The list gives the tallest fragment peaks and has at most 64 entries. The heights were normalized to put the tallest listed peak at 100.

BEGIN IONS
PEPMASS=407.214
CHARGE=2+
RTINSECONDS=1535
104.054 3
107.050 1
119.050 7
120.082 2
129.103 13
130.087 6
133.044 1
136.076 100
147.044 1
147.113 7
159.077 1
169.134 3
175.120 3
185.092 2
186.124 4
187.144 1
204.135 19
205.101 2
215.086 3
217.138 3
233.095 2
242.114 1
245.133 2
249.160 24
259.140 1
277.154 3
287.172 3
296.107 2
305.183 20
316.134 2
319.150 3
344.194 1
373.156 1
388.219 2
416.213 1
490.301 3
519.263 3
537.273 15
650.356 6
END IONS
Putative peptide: YLMTTGK - confident
Modifications: none
Chemical formula: C36H60N8O11S
Calculated monoisotopic mass: 812.4102 Da
Neutral mass: 812.413 Da
Peak annotations:
* 104.054 = M immonium
* 129.103 = y1-H2O
* 130.087 = y1-NH3
* 136.076 = Y immonium
* 147.113 = y1
* 159.077 = internal TG
* 186.124 = y2-H2O
* 204.135 = y2
* 205.101 = internal MT-CO
* 215.086 = internal MT-H2O
* 217.138 = internal LM-CO
* 233.095 = internal MT
* 245.133 = internal LM
* 249.160 = a2
* 277.154 = b2
* 287.172 = y3-H2O
* 305.183 = y3
* 388.219 = y4-H2O
* 519.263 = y5-H2O
* 537.273 = y5
* 650.356 = y6

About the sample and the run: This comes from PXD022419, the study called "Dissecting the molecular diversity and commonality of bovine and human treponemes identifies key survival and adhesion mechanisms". Conditions of this sample: material: cell pellet. Peptides were generated by digestion with trypsin. Run on Q Exactive.